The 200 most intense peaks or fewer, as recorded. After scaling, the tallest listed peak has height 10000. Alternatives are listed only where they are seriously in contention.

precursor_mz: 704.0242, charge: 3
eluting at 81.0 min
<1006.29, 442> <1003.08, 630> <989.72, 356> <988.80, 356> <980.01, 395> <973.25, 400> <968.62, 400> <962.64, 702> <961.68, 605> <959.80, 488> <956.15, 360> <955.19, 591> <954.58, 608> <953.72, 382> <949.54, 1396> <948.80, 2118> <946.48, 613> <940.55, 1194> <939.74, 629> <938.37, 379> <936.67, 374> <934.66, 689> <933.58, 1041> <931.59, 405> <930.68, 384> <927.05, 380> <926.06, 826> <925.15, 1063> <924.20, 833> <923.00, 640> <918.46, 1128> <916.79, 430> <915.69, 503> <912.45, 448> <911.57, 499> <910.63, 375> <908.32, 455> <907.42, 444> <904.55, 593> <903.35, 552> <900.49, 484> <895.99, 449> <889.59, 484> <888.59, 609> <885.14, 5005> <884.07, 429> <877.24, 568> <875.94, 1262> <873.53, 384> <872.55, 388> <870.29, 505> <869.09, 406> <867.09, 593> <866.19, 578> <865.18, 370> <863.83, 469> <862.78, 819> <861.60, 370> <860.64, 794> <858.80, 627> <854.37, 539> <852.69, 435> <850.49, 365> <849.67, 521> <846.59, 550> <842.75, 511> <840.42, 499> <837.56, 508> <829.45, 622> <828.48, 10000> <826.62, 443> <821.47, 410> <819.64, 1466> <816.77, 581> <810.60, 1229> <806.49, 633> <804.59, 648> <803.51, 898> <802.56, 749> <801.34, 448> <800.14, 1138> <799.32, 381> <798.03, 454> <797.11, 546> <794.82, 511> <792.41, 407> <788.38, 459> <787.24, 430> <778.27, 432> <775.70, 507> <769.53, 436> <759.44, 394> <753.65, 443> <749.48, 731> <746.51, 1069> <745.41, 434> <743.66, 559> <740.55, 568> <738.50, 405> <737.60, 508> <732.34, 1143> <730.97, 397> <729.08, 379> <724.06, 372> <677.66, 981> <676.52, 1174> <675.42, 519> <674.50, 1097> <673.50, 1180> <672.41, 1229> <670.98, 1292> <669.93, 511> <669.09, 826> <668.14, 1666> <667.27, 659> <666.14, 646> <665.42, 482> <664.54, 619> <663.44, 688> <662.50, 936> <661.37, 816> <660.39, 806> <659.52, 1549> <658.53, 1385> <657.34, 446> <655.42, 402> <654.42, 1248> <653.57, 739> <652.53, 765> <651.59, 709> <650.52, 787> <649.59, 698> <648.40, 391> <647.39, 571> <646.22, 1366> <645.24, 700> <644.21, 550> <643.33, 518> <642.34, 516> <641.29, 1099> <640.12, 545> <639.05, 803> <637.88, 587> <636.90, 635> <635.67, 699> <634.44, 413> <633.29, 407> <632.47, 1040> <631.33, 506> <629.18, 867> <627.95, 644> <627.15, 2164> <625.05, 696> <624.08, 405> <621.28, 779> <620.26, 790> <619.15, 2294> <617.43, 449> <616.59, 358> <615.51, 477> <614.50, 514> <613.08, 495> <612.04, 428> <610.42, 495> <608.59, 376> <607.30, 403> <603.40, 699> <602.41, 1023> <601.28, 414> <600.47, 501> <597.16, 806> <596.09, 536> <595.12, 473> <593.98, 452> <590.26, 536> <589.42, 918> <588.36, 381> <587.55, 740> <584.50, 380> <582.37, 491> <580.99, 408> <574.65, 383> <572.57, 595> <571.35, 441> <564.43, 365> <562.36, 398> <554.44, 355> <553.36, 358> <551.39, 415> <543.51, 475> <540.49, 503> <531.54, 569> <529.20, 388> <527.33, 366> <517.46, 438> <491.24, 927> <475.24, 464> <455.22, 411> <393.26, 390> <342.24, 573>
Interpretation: VNQIGTLTETLDAIQMANR with a sodium ion in place of a proton (+21.982 Da); the site is not settled - probable, 90%
Measured neutral mass: 2109.051 Da
Peak annotations: 491.24: y4 | 619.15: y5 | 620.26: y5 iso1 | 654.42: b12^2+ | 732.34: y6 | 746.51: b14^2+ | 800.14: y14^2+ | 803.51: y7 | 810.60: b15^2+ | 828.48: y15^2+ | 875.94: b16^2+ or y16-H2O^2+ | 885.14: y16^2+ | 918.46: y8 | 948.80: y17^2+

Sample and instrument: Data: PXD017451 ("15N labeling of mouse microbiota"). Conditions of this sample: organism: Mus musculus gut microbiota; material: stool; treatment: 15N-labelled diet; mixture: labelled sample plus unlabelled day 0 reference. The digesting enzyme was trypsin. The fragmentation method was CID, and the measurements were made on LTQ Orbitrap Elite. MS2 resolution: low (0.5 m/z tolerance).